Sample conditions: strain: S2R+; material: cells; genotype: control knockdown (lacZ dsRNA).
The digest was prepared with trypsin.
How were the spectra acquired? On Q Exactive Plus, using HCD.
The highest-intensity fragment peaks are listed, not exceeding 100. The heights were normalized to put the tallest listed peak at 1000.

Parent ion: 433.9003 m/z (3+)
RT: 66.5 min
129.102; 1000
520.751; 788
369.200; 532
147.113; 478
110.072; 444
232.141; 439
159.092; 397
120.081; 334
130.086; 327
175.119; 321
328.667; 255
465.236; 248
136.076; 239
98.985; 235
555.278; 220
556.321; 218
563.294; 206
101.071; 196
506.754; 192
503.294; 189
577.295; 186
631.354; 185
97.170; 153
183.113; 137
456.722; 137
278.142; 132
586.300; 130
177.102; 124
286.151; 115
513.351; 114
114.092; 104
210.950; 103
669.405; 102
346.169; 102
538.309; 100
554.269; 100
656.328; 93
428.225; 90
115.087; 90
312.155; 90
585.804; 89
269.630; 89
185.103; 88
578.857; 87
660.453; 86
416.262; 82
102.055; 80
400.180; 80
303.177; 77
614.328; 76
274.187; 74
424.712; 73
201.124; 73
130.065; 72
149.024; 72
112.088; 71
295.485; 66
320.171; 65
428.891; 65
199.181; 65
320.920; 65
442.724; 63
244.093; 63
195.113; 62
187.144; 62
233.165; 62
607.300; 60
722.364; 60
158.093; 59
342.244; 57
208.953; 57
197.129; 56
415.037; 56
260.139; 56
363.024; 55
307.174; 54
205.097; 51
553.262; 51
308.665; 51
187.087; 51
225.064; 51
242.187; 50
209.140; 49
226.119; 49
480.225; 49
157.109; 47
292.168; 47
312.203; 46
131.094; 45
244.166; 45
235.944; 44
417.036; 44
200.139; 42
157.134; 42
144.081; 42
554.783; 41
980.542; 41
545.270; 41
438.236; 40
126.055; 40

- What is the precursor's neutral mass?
  Result 1298.679 Da; calc: (m/z − 1.00728) × 3.

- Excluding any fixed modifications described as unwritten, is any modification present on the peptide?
  Yes, the peptide carries N-ethylmaleimide on C5.

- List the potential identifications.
  RREEC(nem)IQLK, probability 0.99

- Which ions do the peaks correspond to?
  101.071 imm. Q
102.055 imm. E
112.088 imm. R-NH3
129.102 y1-H2O
130.086 y1-NH3
147.113 y1
157.109 b2++
242.187 y2-H2O
286.151 b4++
400.180 b5++
428.225 prec-NH3+++
456.722 b6++
520.751 b7++
554.269 b4-NH3
563.294 y8-H2O++
577.295 b8++

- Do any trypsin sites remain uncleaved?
  2: after R1 and R2.

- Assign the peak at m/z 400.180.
  mz=400.180; ion=b5++; description=the first 5 residues (RREEC), charge 2+

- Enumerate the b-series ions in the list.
  b2, b4, b5, b6, b7 and b8.